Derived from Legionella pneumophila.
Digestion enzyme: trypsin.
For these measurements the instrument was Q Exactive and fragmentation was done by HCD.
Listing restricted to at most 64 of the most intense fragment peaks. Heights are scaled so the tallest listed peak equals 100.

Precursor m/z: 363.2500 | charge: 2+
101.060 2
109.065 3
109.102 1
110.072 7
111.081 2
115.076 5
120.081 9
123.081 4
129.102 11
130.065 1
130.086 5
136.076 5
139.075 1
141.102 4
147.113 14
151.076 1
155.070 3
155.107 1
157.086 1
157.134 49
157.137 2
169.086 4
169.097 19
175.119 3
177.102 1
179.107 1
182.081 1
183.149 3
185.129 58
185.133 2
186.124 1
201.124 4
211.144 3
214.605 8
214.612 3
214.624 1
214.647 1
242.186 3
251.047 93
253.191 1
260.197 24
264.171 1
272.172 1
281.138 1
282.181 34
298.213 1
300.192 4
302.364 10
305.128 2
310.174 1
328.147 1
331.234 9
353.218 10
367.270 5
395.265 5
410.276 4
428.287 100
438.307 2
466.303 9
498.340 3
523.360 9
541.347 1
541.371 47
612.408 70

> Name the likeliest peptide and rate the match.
{"IAPAILK": 0.95}

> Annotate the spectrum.
147.113 → y1
260.197 → y2
541.371 → y5
612.408 → y6
185.129 → b2
282.181 → b3
353.218 → b4
466.303 → b5
129.102 → y1-18
130.086 → y1-17
242.186 → y2-18
264.171 → b3-18
157.134 → a2
438.307 → a5
141.102 → internal-AP-28
169.097 → internal-AP
298.213 → internal-AIL
395.265 → internal-PAIL

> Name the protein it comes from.
Cation efflux system HelB (czcB_1, A0A129CXB3), residues 151 to 157 (not unique: other genes encoding it, 1).

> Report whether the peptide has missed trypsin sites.
No missed cleavages.

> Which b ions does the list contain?
b2, b3, b4 and b5.